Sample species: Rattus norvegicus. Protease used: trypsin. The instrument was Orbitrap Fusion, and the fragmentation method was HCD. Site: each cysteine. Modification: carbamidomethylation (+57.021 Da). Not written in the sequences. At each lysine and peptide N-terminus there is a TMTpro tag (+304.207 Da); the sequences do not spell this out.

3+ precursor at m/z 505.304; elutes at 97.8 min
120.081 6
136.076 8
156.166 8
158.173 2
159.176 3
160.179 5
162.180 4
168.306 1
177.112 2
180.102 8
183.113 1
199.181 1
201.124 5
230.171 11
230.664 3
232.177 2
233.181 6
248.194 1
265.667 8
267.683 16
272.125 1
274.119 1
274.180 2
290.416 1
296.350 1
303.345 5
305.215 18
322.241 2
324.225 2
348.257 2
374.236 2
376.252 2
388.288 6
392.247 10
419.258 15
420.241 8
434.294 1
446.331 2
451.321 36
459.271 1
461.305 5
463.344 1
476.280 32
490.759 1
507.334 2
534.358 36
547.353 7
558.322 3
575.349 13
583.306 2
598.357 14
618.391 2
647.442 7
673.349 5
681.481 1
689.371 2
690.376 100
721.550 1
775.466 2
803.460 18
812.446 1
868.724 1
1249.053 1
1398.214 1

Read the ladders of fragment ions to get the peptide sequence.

Precursor neutral mass is 1512.890 Da (m/z 505.304, charge state 3+).

We read the b series from the N-terminus, starting from a proton (1.007):
b1 419.258: +418.251 = N with the terminal +304.21
b2 476.280: +57.022 = G
b3 575.349: +99.069 = V
b4 690.376: +115.027 = D
b5 803.460: +113.084 = L/I
Mass difference, last b ion to MH+ minus H2O: 692.43 = an unassigned stretch

Together the steps give NGVDL{692.43}, with each open stretch written as its mass. I and L are not distinguished.

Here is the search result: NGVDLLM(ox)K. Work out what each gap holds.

LM(ox)K(tmtpro) accounts for the 692.43 gap (calc. 692.422).
The whole peptide comes to 1512.883 Da, against 1512.890 measured.

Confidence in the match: 99%
Identified fragments: y1 = 451.321, y2 = 598.357, b1 = 419.258, b2 = 476.280, b3 = 575.349, b4 = 690.376, b5 = 803.460, y1-17 = 434.294, y2-64 = 534.358, y3-64 = 647.442, b3-17 = 558.322, b4-17 = 673.349, a3 = 547.353, a5 = 775.466, GVD internal = 272.125, tag ion = 305.215